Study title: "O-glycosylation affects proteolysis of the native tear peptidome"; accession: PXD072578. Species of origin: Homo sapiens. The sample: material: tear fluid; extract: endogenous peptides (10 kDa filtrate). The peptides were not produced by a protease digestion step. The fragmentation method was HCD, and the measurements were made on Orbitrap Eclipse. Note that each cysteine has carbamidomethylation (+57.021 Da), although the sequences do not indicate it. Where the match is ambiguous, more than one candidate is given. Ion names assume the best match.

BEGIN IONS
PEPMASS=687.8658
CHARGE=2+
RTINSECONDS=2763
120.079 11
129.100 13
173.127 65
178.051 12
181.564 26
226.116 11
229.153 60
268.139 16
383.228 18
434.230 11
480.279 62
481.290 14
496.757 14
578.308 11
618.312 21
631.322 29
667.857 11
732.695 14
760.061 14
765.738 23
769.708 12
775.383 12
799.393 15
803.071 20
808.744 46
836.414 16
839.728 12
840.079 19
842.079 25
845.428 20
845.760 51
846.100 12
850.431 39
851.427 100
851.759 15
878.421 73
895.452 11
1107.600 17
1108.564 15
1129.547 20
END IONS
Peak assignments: y2 +PL at 229.153, y4 +PG at 383.228, y5 +P at 480.279, y11 at 1107.600, b2 +(pyro)-QR at 268.139, b5 +GPR at 578.308, b8 +GPY at 895.452, b9^2 +P at 496.757, b6-NH3 at 618.312, b8-NH3 at 878.421, b11-NH3 at 1129.547
Proposed sequence: (pyro)-QRGPRGPYPPGPL
Confidence: very likely, 90%
PTMs: cyclisation to pyroglutamate on the N-terminus; Theoretical neutral mass: 1373.7204 Da; Precursor error: -2.5 ppm; Bonds covered: 5 of 12; Measured neutral mass: 1373.717 Da